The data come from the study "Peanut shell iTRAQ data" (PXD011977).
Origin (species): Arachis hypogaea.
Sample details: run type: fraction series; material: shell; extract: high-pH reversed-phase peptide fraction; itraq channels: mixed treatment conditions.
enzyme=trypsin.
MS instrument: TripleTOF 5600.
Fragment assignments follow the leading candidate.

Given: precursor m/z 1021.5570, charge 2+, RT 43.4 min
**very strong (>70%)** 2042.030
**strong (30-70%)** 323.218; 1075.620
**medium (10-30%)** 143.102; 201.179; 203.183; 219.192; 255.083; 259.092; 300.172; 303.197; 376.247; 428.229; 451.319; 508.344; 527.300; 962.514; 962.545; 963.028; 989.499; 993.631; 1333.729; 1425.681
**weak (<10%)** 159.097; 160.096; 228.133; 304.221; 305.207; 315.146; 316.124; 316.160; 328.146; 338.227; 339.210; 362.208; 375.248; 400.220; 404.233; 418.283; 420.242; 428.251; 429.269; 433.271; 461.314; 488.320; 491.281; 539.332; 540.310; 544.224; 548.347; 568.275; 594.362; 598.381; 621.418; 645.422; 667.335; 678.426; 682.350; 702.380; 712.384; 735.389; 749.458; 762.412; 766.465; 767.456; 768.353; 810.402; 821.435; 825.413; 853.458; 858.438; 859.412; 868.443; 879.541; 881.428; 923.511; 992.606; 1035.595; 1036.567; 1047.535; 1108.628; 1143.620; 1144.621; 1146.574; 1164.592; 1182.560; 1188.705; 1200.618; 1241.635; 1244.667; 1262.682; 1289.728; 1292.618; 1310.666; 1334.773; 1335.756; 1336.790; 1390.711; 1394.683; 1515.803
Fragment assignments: [(451.319, "y1"), (508.344, "y2"), (621.418, "y3"), (1075.620, "y7"), (1188.705, "y8"), (300.172, "b2"), (428.229, "b3"), (527.300, "b4"), (735.389, "b6-H2O"), (1047.535, "b9-NH3")]
Sequence: LWQVPETLPEEVLGK(itraq8)
Probability correct: 85%
PTMs: an iTRAQ 8-plex tag on K15 | Matched intensity: 13% | Bond coverage: 8 of 14 | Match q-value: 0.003 | Species: Arachis hypogaea